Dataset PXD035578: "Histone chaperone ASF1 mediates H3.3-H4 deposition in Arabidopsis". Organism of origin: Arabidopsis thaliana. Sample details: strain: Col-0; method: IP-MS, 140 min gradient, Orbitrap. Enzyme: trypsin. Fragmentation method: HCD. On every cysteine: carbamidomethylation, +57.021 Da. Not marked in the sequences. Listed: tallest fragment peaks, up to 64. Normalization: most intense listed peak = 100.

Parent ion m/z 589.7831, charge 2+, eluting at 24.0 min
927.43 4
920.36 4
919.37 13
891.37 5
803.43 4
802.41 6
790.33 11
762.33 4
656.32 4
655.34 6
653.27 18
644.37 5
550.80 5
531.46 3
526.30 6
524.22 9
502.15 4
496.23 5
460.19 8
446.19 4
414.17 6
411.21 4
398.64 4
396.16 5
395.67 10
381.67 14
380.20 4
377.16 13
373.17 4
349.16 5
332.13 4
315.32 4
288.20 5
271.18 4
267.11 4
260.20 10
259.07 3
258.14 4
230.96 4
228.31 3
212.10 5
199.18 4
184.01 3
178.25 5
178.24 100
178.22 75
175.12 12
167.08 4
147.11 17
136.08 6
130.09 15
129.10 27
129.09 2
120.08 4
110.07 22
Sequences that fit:
1. (pyro)-QQHFEHELK (99%)
Mods: cyclisation to pyroglutamate on the N-terminus
Theoretical neutral mass: 1177.5516 Da
Error: +0.0 ppm
Bonds covered: 6 of 8
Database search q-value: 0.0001
Protein match: Uncharacterized protein At1g63310 (At1g63310, Q9C8T5)
Location: 16-24
Fragment ions: 110.07 H immonium, 120.08 F immonium, 129.10 y1-H2O, 130.09 y1-NH3, 147.11 y1, 212.10 a2, 260.20 y2, 349.16 a3, 377.16 b3, 395.67 b6++, 414.17 int(HFE), 460.19 b7++, 496.23 a4, 524.22 b4, 526.30 y4, 653.27 b5, 655.34 y5, 762.33 a6, 790.33 b6, 802.41 y6, 891.37 a7, 919.37 b7